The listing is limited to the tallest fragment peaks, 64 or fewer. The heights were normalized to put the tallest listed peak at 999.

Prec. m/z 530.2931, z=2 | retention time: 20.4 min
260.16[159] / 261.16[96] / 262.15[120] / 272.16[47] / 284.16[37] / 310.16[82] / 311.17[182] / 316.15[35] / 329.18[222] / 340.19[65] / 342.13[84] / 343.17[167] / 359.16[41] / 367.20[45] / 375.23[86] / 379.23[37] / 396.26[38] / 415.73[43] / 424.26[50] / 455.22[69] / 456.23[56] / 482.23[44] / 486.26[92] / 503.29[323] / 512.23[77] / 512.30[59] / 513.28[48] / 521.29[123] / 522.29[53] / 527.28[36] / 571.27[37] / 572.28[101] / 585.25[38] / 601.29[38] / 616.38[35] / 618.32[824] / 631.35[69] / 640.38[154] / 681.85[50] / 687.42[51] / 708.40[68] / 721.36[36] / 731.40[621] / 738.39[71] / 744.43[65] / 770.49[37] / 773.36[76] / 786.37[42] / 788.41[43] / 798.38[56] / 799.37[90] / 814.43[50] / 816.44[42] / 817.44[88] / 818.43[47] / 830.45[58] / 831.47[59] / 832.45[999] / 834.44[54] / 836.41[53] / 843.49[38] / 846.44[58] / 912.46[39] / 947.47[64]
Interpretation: GGITLDQLSR
Confidence: 99%
Other possibilities: none
Cleavages seen: 6 of 9
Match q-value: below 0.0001
Precursor neutral mass: 1058.572 Da
Stretches of unproven order: G1-I3, S9-R10
Peak assignments:
260.16[159] ? / 261.16[96] ? / 262.15[120] y2 / 272.16[47] GIT internal / 284.16[37] ? / 310.16[82] ? / 311.17[182] b4-H2O / 316.15[35] ? / 329.18[222] b4 / 340.19[65] ? / 342.13[84] ? / 343.17[167] ? / 359.16[41] ? / 367.20[45] ? / 375.23[86] y3 / 379.23[37] ? / 396.26[38] ? / 415.73[43] ? / 424.26[50] b5-H2O / 455.22[69] ? / 456.23[56] ? / 482.23[44] ? / 486.26[92] y4-NH3 / 503.29[323] y4 / 512.23[77] ? / 512.30[59] ? / 513.28[48] ? / 521.29[123] precursor-H2O++ / 522.29[53] ? / 527.28[36] ? / 571.27[37] ? / 572.28[101] ? / 585.25[38] ? / 601.29[38] y5-NH3 / 616.38[35] ? / 618.32[824] y5 / 631.35[69] ? / 640.38[154] ? / 681.85[50] ? / 687.42[51] ? / 708.40[68] ? / 721.36[36] ? / 731.40[621] y6 / 738.39[71] ? / 744.43[65] ? / 770.49[37] ? / 773.36[76] ? / 786.37[42] ? / 788.41[43] ? / 798.38[56] ? / 799.37[90] ? / 814.43[50] ? / 816.44[42] ? / 817.44[88] ? / 818.43[47] ? / 830.45[58] ? / 831.47[59] ? / 832.45[999] y7 / 834.44[54] ? / 836.41[53] ? / 843.49[38] ? / 846.44[58] ? / 912.46[39] ? / 947.47[64] ?

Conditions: Origin (species): Myxococcus xanthus. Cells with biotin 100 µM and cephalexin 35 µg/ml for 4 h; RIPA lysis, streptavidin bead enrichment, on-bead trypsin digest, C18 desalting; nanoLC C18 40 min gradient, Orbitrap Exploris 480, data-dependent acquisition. Experimental condition: material: cells; treatment: biotin 100 µM and cephalexin 35 µg/ml; time: 4 h; medium: 1% CTT liquid medium; extract: streptavidin enrichment of biotinylated proteins, on-bead tryptic digest. The proteins underwent trypsin digestion. Spectra from Orbitrap Exploris 480, fragmentation method HCD.